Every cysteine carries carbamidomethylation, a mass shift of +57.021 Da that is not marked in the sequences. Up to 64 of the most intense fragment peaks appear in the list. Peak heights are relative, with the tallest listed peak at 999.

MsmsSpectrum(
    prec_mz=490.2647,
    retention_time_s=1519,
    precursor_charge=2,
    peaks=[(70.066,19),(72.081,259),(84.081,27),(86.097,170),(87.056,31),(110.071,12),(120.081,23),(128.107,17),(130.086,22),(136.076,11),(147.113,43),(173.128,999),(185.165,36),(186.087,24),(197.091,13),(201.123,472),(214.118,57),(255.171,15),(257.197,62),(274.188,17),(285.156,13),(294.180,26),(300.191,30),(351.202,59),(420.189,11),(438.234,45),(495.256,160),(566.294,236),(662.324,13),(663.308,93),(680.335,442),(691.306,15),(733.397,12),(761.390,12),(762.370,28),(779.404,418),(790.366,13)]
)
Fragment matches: 147.113: y1; 294.180: y2; 351.202: y3; 438.234: y4; 495.256: y5; 566.294: y6; 680.335: y7; 779.404: y8; 201.123: b2; 300.191: b3; 130.086: y1-NH3; 662.324: y7-H2O; 663.308: y7-NH3; 761.390: y8-H2O; 173.128: a2; 186.087: NA internal; 214.118: VN internal; 285.156: VNA internal; 72.081: immonium V; 84.081: immonium K-NH3; 86.097: immonium L/I; 87.056: immonium N; 120.081: immonium F
Candidate sequences:
- SLVNAGSGFK | almost certain, 99%
Modified residues: none; Calculated mass: 978.5134 Da; Matched intensity: 93%; Backbone bonds with an ion: 8 of 9; Precursor neutral mass: 978.515 Da; Stretches of unproven order: S1-L2

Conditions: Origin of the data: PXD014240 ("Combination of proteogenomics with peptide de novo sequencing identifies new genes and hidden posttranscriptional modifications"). Sample: Sordaria macrospora. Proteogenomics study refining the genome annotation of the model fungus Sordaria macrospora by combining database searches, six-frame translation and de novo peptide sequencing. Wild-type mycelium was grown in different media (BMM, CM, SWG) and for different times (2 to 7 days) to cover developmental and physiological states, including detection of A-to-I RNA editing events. Sample details: strain: R19027 (wild type); genotype: wild type; genome: PRJNA391581; material: mycelium; time: 7 days; medium: BMM liquid medium; method: trypsin digestion, pH 8. The protease used was trypsin.